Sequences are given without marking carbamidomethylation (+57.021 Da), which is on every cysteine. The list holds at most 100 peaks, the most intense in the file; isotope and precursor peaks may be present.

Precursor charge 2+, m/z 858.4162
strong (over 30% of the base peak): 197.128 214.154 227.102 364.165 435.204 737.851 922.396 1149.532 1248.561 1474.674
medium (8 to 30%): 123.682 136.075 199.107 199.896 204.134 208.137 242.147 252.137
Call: QLPEVNINNCVACGK (0.99)
Modifications: only the fixed ones
Monoisotopic mass: 1714.8131 Da
Error: +2.8 ppm
Matched intensity: 81%
Cleavages seen: 7 of 14
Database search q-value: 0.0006
Protein match: Ion-translocating oxidoreductase complex subunit B (rnfB, E6MFS7)
Location: 163-177
Ions assigned: {"204.13": "y2", "364.17": "y3", "435.20": "y4", "922.40": "y8", "1149.53": "y10", "1248.56": "y11", "1474.67": "y13", "737.85": "y13^2+", "242.15": "b2", "214.15": "a2", "199.11": "int(PE-CO)", "227.10": "int(PE)"}

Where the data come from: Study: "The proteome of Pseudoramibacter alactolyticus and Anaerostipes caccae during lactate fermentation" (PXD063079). Organisms in this study: Anaerostipes caccae and Pseudoramibacter alactolyticus. Recorded for this sample: material: cells; time: mid-exponential phase. Digestion enzyme: trypsin. Acquisition: HCD on Q Exactive.